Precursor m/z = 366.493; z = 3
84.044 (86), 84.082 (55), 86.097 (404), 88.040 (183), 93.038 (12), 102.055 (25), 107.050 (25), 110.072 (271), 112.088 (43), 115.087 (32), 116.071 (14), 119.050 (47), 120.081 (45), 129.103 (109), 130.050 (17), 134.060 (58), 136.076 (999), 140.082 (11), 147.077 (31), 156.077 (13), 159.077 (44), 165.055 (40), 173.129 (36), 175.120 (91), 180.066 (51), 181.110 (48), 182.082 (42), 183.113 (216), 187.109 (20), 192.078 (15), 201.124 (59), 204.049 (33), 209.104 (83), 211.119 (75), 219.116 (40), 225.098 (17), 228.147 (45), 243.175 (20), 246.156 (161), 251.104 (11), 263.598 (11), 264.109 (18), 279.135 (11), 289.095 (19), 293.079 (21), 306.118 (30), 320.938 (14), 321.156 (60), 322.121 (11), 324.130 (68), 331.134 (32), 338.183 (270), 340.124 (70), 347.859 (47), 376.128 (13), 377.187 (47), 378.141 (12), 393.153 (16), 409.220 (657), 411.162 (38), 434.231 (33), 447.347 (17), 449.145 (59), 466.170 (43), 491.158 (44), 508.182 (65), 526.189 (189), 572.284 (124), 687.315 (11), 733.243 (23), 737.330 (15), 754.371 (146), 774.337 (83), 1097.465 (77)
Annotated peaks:
mz,ion
136.076,Y immonium
409.220,y3
110.072,H immonium
338.183,y2
526.189,b5
88.040,a1
572.284,y4
209.104,int. AH
774.337,y6
1097.465,parent
340.124,int. HSD
324.130,b3
508.182,b5-H2O
321.156,y2-NH3
181.110,int. AH-CO
228.147,int. AR
159.077,a2
112.088,R-NH3 immonium
182.082,y1
411.162,b4
306.118,b3-H2O
225.098,int. HS
393.153,b4-H2O
687.315,y5
263.598,b5²⁺
Top candidate: DAHSDYARY (confidence 99%)
PTMs: none
Molecular formula: C47H64N14O17
Calculated monoisotopic mass: 1096.4574 Da
Matched intensity: 59%
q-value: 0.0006
Observed mass: 1096.457 Da

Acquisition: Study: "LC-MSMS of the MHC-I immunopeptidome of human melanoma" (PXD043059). The sample was taken from Homo sapiens. Protease: none. Spectra were acquired on orbitrap.